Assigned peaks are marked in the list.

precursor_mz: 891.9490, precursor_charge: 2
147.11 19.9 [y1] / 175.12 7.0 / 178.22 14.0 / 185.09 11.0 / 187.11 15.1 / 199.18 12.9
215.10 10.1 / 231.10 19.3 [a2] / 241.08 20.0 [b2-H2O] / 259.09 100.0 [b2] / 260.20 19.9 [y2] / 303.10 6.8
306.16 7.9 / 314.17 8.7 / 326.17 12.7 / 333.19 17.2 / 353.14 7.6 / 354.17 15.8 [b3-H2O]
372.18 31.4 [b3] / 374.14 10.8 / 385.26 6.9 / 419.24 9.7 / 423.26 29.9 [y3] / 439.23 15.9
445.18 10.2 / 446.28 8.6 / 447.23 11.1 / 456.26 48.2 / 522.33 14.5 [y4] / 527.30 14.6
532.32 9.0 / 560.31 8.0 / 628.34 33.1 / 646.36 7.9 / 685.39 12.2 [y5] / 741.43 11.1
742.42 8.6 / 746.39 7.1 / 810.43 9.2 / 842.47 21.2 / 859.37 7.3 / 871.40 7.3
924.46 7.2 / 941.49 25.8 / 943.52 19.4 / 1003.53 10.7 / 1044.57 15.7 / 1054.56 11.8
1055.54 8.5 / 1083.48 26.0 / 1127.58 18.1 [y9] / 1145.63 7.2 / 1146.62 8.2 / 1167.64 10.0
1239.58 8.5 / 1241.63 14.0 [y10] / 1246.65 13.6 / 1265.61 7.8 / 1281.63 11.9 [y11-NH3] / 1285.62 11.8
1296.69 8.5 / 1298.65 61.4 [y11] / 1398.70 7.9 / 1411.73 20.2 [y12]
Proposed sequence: EEIIGNGEQQYVYLK
Probability correct: 99%
Modifications: none; Formula: C80H123N19O27; Monoisotopic mass: 1781.8836 Da; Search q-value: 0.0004; Protein's organism: Homo sapiens; Neutral mass: 1781.883 Da

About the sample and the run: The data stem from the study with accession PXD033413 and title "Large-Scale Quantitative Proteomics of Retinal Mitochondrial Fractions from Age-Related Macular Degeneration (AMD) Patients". Source species: Homo sapiens. Conditions of this sample: material: retinal pigment epithelium, organelle-enriched fraction; clinical group: no AMD (Minnesota Grading System stage 1). Enzyme: trypsin. Instrument: Orbitrap Fusion Lumos.